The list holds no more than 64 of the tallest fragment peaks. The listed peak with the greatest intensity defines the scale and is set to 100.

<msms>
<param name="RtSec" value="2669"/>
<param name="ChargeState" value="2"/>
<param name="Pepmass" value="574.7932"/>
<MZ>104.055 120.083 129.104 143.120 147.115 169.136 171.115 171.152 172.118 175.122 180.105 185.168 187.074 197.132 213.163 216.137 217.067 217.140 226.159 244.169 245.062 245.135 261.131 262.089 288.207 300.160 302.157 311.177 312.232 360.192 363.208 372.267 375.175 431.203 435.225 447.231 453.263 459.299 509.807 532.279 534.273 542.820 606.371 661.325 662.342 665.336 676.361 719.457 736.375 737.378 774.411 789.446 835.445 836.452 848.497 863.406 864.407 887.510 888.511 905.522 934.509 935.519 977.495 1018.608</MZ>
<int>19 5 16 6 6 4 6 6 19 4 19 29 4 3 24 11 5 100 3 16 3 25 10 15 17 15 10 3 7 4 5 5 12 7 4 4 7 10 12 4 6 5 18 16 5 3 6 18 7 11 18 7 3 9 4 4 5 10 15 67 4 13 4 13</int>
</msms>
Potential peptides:
* M[Oxidation]NLIEEDLR, very likely, 90%
Calculated mass: 1147.5543 Da
Precursor mass error: +15.2 ppm
Intensity explained: 15%
Cleavages seen: 6 of 8
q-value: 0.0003
Taxon: Brochothrix thermosphacta
Residues the ladder does not order: M1-N2, E6-D7
Fragment annotation: 175.122 [y1] | 288.207 [y2] | 532.279 [y4] | 661.325 [y5] | 774.411 [y6] | 262.089 [b2] | 375.175 [b3] | 245.062 [b2-NH3] | 311.177 [b3-CH4SO] | 104.055 [imm. M]
Another precursor seems to contribute: MLGELFSKPK/2 at m/z 575.33, with 147.115 [y1] | 244.169 [y2] | 245.135 [b2] | 302.157 [b3] | 372.267 [y3] | 431.203 [b4] | 459.299 [y4] | 606.371 [y5] | 719.457 [y6] | 848.497 [y7] | 905.522 [y8] | 1018.608 [y9]

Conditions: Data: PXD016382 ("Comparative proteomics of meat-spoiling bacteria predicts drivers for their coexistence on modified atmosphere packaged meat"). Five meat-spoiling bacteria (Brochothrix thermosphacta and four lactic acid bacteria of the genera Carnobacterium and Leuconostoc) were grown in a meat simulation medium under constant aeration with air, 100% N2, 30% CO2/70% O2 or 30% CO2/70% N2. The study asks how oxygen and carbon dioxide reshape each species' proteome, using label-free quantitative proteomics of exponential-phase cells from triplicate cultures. The sample: material: bacterial cells; medium: meat simulation medium; time: exponential growth phase. enzyme=trypsin. Acquisition details: instrument Q Exactive HF-X, fragmentation HCD.